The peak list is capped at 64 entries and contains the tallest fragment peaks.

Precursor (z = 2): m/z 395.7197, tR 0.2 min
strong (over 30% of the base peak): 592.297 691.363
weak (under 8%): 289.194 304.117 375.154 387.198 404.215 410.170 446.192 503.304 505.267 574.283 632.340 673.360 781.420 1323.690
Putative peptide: VVSTDAAK (0.99)
Error: +2.0 ppm | Share of listed intensity explained: 94% | Bond coverage: 4 of 7 | Residues the ladder does not order: D5-K8
Fragment assignments:
- STDA internal, 375.154
- precursor-NH3++, 387.198
- y(4), 404.215
- y(5), 505.267
- y(6)-H2O, 574.283
- y(6), 592.297
- y(7)-H2O, 673.360
- y(7), 691.363

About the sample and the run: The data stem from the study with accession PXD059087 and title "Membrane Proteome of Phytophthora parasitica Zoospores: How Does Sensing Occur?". The analysed material came from Phytophthora nicotianae. Recorded for this sample: material: zoospore flagella membrane fraction; time: zoospore stage; medium: V8 liquid medium, then 2% water agar for 7 days, zoospores released in water; extract: membrane-enriched (Mem-PER), SDS-PAGE gel band in-gel tryptic digest. Digestion enzyme: trypsin. These spectra were measured on timsTOF Pro.